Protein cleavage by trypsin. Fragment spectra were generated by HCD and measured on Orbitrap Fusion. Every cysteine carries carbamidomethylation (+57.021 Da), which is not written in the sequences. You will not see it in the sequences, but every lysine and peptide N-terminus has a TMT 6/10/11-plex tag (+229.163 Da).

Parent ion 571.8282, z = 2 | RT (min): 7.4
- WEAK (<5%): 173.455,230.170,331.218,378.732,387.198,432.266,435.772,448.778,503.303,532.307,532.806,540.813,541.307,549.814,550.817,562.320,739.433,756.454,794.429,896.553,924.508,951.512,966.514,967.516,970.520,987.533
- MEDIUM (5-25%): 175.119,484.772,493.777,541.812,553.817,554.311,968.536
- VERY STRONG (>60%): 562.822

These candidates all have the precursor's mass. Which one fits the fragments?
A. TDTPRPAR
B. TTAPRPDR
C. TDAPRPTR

TTAPRPDR, candidate B. How many b and y ions does each candidate match? 4 for A, 9 for B and 4 for C.

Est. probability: 90%
Fragment ions:
- 562.82: precursor-18(2+)
- 484.77: b7(2+)
- 968.54: b7
- 175.12: y1
- 503.30: b3
- 951.51: b7-17
- 230.17: cleaved tag
- 739.43: b5-17
- 756.45: b5
- 794.43: y7-18
- 387.20: y3
- 331.22: b1
- 432.27: b2
- 378.73: b5(2+)